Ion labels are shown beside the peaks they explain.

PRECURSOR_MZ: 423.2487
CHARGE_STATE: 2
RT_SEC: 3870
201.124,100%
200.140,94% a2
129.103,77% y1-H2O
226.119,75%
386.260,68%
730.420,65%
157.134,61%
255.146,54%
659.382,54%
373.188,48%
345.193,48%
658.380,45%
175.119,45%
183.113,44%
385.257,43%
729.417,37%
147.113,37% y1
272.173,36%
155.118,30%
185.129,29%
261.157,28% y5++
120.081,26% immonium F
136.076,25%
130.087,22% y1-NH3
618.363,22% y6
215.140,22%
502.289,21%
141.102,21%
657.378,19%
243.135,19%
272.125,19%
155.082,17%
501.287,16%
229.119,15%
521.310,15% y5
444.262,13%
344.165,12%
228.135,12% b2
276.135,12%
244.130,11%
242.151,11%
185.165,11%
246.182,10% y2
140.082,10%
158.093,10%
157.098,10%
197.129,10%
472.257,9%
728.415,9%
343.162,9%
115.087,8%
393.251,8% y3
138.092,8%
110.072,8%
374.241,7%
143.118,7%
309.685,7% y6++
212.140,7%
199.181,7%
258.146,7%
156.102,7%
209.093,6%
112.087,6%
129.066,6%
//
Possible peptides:
- NLPGAFVK	98%
Modifications: none
Elemental formula: C40H64N10O10
Calculated monoisotopic mass: 844.4807 Da
Cleavages seen: 5 of 7
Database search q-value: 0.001

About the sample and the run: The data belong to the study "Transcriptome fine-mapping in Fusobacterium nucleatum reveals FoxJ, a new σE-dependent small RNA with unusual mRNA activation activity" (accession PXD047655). The biological material was derived from Fusobacterium nucleatum subsp. nucleatum ATCC 23726. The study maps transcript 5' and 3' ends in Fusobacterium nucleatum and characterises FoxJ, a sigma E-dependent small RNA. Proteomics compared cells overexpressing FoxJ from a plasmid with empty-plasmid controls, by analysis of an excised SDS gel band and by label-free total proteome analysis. Conditions of this sample: strain: ATCC 23726; material: cells; genome: NZ_CP028109.1. Protease used: trypsin. Which instrument and fragmentation? Orbitrap Fusion and HCD.